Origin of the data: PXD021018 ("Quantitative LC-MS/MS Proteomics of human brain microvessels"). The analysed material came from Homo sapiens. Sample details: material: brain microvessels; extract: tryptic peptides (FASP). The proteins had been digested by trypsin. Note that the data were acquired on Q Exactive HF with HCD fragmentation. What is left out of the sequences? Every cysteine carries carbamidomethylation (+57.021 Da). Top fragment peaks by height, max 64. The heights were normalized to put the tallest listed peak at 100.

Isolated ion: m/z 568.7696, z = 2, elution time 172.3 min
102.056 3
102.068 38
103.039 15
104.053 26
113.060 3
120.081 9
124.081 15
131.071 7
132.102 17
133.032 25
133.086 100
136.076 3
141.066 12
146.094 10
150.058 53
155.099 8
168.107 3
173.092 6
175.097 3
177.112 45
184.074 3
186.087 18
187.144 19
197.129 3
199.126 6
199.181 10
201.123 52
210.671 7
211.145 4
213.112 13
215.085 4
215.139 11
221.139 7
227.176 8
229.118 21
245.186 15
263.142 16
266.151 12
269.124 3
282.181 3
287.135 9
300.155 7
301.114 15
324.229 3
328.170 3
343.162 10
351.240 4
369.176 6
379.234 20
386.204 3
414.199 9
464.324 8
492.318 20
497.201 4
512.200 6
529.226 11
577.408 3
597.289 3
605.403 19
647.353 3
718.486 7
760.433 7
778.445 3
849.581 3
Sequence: DLANDIMTLM
Chance of being right: 99%
Modified residues: none
Elemental formula: C47H81N11O17S2
Monoisotopic mass: 1135.5253 Da
Mass error: -0.6 ppm
Cleavages seen: 6 of 9
Protein: AP-3 complex subunit delta-1 (AP3D1, O14617)
Protein positions: 146-155
Taxon: Homo sapiens
Specificity: one end was not made by the enzyme
Annotated peaks:
150.058  y1
201.123  a2
104.053  immonium M
229.118  b2
263.142  y2
301.114  internal AND
529.226  b5
343.162  internal NDI
414.199  b4
300.155  b3
512.200  b5-17
386.204  a4